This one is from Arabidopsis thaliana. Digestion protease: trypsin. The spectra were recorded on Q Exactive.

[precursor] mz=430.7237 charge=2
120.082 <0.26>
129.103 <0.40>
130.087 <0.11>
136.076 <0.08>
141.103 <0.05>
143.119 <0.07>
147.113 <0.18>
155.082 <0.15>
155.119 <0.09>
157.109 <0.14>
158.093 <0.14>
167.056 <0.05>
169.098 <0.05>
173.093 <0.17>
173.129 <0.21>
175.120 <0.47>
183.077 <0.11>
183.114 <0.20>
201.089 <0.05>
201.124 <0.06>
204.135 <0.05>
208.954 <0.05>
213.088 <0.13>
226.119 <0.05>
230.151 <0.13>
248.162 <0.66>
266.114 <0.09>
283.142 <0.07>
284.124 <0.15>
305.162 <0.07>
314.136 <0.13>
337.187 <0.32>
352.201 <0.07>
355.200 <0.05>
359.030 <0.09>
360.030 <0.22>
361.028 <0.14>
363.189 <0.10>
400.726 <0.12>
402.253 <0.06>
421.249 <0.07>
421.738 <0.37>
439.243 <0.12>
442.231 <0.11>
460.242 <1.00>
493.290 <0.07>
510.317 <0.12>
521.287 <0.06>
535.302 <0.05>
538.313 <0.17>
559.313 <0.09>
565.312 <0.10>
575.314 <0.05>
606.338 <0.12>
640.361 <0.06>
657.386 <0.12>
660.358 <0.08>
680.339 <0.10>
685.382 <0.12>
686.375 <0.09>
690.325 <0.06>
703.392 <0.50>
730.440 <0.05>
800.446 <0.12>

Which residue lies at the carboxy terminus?
K (lysine).

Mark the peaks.
y1-H2O at 129.103, y1-NH3 at 130.087, y1 at 147.113, a2 at 173.093, b2-H2O at 183.077, b2 at 201.089, y2-H2O at 230.151, y2 at 248.162, b3-H2O at 284.124, int. PDT at 314.136, y3 at 363.189, y4-H2O at 442.231, y4 at 460.242, y5 at 559.313, y6 at 660.358

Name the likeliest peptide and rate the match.
EATVPDTK, 0.99

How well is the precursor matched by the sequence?
Theoretical m/z 430.7216; mass error +4.8 ppm.

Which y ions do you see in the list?
y1, y2, y3, y4, y5 and y6.

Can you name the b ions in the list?
b2.